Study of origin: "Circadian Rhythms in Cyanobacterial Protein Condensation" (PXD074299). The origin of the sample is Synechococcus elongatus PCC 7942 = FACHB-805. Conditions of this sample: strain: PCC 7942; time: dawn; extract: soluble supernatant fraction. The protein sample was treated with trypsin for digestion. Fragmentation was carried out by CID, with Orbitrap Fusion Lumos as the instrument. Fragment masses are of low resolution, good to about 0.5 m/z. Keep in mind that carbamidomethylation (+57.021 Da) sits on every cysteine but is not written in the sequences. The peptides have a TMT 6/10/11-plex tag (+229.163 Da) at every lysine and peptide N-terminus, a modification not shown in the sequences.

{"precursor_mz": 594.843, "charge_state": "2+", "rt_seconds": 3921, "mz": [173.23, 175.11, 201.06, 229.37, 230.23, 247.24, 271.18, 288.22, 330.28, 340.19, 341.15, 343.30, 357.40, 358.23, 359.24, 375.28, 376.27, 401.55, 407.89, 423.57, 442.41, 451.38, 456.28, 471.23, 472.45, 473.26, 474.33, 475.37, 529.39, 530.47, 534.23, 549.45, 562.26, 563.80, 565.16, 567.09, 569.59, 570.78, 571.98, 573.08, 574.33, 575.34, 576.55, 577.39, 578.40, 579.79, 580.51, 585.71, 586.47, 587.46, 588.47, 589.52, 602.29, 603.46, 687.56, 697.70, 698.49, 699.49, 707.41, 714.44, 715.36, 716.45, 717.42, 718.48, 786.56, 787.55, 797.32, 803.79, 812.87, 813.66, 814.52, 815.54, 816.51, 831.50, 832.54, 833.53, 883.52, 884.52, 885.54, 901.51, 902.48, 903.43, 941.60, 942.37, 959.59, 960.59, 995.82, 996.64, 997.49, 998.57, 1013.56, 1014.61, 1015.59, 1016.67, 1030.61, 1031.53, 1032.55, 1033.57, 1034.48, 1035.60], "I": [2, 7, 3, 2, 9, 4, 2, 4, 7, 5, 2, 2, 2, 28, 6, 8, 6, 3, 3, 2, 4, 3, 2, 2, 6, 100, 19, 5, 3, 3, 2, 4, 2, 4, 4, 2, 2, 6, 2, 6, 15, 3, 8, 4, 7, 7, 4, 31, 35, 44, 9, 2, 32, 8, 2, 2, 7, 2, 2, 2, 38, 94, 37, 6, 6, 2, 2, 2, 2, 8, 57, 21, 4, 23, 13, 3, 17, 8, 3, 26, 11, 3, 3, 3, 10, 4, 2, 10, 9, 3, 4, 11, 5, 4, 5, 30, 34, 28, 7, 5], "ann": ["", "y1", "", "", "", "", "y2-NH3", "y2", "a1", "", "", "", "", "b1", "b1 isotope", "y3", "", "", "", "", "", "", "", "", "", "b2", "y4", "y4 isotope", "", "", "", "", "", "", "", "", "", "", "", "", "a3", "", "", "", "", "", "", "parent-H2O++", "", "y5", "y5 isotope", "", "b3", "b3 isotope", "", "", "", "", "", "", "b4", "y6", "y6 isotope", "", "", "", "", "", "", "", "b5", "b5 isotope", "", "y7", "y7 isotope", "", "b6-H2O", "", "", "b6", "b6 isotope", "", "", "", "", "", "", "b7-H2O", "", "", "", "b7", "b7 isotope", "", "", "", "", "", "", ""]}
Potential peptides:
  QDELVSLR (confident, 99%)
Modifications: only the fixed ones | Calculated mass: 1187.6713 Da | Share of listed intensity explained: 64% | Backbone bonds with an ion: 7 of 7 | Protein match: DNA gyrase subunit A (gyrA, Q31RN3) | Residues: 776-783 | Taxon: Synechococcus elongatus | Measured neutral mass: 1187.671 Da | Order taken from the database: none